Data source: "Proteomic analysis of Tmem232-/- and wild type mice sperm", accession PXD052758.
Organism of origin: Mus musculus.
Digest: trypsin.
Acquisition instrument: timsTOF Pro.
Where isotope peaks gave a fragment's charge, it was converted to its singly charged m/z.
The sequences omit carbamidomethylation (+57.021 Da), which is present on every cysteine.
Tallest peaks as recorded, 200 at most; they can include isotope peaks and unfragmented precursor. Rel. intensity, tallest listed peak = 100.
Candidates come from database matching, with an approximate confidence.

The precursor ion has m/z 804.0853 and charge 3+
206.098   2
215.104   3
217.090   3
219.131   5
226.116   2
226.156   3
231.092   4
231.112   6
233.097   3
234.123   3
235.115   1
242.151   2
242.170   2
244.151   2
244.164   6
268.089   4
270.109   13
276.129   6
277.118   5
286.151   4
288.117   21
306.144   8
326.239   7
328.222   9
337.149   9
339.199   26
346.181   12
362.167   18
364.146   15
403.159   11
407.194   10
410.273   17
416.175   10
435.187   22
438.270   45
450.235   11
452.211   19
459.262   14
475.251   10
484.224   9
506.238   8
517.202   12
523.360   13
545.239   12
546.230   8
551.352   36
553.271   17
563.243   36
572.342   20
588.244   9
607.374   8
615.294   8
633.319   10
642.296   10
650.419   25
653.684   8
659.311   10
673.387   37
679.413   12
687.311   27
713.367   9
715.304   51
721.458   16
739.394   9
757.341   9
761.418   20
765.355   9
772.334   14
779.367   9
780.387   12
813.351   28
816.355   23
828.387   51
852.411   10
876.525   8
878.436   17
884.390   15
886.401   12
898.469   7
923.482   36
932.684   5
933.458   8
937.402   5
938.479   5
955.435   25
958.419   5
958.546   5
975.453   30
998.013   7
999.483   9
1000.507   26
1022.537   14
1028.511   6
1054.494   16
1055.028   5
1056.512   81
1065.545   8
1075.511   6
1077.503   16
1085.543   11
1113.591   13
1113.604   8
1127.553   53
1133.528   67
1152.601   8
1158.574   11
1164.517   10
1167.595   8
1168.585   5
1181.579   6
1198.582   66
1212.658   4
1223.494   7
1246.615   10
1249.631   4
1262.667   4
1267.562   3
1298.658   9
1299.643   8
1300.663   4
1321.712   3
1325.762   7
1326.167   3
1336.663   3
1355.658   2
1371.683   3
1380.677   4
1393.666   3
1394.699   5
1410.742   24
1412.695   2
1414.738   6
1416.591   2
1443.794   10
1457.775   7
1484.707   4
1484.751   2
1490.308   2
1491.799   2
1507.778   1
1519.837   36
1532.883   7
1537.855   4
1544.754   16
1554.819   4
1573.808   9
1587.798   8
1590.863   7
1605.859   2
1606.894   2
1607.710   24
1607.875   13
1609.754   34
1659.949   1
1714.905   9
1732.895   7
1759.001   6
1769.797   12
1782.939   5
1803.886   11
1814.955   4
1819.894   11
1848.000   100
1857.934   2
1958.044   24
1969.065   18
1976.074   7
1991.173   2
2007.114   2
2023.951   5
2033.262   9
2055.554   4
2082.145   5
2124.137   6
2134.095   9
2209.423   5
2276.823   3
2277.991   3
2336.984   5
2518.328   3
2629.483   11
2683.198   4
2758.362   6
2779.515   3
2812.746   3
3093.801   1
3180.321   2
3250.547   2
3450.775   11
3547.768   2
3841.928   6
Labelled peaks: [(244.164, "y2 +PK"), (553.271, "y5 +HGD"), (852.411, "y8 +DAL"), (999.483, "y9 +F"), (1056.512, "y10 +G"), (1127.553, "y11 +A"), (1198.582, "y12 +A"), (1410.742, "y14 +LV"), (1848.000, "y18"), (1976.074, "y19 +Q"), (288.117, "b3 +ASE"), (435.187, "b4 +F"), (563.243, "b5 +Q"), (1000.507, "b9"), (1113.591, "b10 +L"), (1212.658, "b11 +V"), (998.013, "b19++"), (226.156, "y2-H2O"), (1491.799, "y15-H2O"), (1605.859, "y16-NH3"), (1958.044, "y19-H2O"), (270.109, "b3-H2O"), (545.239, "b5-H2O"), (642.296, "b6-H2O"), (1075.511, "b21-NH3++"), (407.194, "a4"), (242.151, "VAA internal"), (339.199, "PQL internal"), (438.270, "PQLV internal"), (551.352, "PQLVL internal"), (650.419, "PQLVLV internal")]
Matches:
1. ASEFQPQLVLVAAGFDALHGDPK, 0.99
Molecular formula: C110H168N28O33
Precursor mass error: +0.5 ppm
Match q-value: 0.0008
Species: Mus musculus
Peptide ends: one end was not made by the enzyme
Order not fixed by the main ion series: A1-E3, P6-V9, D16-L18, G20-D21, P22-K23